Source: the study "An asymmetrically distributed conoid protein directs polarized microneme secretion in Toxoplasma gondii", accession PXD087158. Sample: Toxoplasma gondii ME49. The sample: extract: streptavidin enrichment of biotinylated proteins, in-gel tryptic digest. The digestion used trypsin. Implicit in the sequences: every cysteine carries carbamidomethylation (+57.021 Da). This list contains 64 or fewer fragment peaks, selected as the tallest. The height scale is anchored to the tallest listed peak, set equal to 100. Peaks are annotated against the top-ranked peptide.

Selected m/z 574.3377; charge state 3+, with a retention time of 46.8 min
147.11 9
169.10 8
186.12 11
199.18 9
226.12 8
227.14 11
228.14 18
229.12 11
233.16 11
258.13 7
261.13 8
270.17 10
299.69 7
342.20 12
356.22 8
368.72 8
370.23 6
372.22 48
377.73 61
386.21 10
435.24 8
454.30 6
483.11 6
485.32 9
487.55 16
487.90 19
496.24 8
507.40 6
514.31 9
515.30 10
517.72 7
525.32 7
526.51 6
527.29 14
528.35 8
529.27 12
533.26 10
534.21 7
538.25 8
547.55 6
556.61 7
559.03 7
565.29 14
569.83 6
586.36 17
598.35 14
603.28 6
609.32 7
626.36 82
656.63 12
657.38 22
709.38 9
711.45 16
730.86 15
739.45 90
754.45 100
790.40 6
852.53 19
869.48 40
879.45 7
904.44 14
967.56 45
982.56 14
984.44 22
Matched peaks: y1 (147.11) | y3 (372.22) | y5 (586.36) | y7 (754.45) | y7²⁺ (377.73) | y8 (869.48) | y8²⁺ (435.24) | y9 (982.56) | b5 (527.29) | b6 (626.36) | b7 (739.45) | b7²⁺ (370.23) | b8 (852.53) | b9 (967.56) | y7-H2O²⁺ (368.72) | a7 (711.45) | int PA (169.10) | int PQ (226.12) | int LD (229.12) | int ILD (342.20)
Hits:
1. LRGEAVILDPATLPQK (confidence 99%)
Error: +1.7 ppm; Share of listed intensity explained: 58%; Cleavages seen: 8 of 15; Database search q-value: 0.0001; Residues whose order the peaks leave open: L1-A5, P10-A11, T12-L13, P14-Q15